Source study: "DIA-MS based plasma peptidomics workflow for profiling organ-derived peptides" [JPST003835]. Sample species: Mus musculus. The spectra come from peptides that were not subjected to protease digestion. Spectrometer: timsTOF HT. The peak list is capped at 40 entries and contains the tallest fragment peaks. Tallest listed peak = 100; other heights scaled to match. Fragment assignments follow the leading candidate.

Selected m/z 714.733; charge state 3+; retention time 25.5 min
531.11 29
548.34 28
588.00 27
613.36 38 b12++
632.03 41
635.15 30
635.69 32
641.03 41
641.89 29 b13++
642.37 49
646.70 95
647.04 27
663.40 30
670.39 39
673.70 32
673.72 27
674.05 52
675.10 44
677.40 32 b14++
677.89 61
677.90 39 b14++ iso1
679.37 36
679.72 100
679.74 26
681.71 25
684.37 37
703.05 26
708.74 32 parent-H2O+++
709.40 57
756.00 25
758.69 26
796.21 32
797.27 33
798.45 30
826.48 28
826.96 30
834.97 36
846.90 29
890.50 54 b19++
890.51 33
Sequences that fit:
  GASGRLLRAVIMGAPGSGKGTVS | 60%
  something unlisted | 40%
Observed mass: 2141.177 Da